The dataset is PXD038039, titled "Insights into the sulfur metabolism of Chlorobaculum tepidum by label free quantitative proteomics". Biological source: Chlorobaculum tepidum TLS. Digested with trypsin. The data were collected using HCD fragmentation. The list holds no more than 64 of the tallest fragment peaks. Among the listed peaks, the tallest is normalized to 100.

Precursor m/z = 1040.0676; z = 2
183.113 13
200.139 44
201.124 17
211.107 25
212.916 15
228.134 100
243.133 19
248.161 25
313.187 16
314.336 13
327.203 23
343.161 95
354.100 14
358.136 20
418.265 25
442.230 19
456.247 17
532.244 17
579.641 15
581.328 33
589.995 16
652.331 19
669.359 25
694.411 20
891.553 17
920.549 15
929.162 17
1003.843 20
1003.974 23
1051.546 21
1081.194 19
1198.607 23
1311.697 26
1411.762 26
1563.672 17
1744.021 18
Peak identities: 248.161 y2 +TK, 418.265 y4 +GL, 581.328 y5 +Y, 694.411 y6 +I, 1051.546 y9 +NNE, 1198.607 y10 +F, 1311.697 y11 +L, 228.134 b2 +NL, 343.161 b3 +D, 456.247 b4 +I, 669.359 b6 +NV, 211.107 b2-NH3, 652.331 b6-NH3, 200.139 a2, 243.133 internal EI, 313.187 internal NVV, 327.203 internal INV, 358.136 internal NNE, 442.230 internal DINV
Ranked matches: {"NLDINVVLFNNEIYGLTK": 0.90}
Mods: none
Calculated mass: 2078.1048 Da
Mass error: +7.6 ppm
Explained intensity: 67%
Backbone bonds with an ion: 11 of 17
Taxon: Chlorobaculum tepidum
Observed mass: 2078.121 Da